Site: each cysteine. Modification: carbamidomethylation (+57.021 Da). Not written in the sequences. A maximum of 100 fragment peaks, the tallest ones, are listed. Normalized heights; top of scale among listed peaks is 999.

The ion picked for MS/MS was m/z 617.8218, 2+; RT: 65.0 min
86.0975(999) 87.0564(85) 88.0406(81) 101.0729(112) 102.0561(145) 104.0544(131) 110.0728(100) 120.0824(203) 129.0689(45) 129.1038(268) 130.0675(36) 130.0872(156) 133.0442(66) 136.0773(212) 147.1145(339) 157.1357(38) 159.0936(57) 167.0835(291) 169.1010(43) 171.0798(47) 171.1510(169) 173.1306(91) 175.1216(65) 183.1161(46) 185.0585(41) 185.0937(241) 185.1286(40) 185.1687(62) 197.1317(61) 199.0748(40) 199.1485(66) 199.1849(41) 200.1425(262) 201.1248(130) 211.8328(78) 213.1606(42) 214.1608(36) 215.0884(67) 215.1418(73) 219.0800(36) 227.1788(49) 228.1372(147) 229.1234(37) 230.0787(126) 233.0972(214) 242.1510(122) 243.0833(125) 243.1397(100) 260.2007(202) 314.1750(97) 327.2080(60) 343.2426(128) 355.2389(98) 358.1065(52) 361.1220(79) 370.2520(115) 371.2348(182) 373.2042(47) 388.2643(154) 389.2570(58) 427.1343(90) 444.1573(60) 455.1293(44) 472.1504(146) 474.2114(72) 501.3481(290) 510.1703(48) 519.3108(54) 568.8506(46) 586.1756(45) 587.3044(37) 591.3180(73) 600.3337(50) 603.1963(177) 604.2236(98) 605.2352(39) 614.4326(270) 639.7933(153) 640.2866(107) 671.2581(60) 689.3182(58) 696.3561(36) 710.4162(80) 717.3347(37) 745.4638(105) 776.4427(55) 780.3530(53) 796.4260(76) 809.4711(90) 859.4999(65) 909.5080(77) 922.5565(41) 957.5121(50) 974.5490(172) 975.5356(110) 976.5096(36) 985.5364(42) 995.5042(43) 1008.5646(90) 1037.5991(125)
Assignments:
147.11: y1
260.20: y2
388.26: y3
501.35: y4
614.43: y5
745.46: y6
974.55: y8
129.10: y1-H2O
130.09: y1-NH3
370.25: y3-H2O
371.23: y3-NH3
957.51: y8-NH3
243.08: b2-H2O
358.11: b3-H2O
472.15: b4-H2O
603.20: b5-H2O
102.06: a1
233.10: a2
355.24: int(LIQ)
361.12: int(MDN)
474.21: int(DNML)
86.10: imm L/I
87.06: imm N
88.04: imm D
101.07: imm Q
104.05: imm M
Proposed sequence: EMDNMLIQIK
Match confidence: high, 99%
Other contenders: -
Mass error: +15.6 ppm
Share of listed intensity explained: 45%
Cleavages seen: 7 of 9
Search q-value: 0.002
Precursor neutral mass: 1233.629 Da
Specificity: one end was not made by the enzyme
Order taken from the database: E1-M2, D3-N4

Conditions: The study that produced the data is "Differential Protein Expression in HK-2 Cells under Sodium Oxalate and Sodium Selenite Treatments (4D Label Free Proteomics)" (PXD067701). Derived from Homo sapiens. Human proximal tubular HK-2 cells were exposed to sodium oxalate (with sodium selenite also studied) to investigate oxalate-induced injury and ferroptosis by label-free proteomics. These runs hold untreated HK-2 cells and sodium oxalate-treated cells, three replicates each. The sample: strain: HK-2; material: cells. The enzyme used for digestion was trypsin. The mass spectrometer used was Q Exactive, with HCD as the fragmentation method.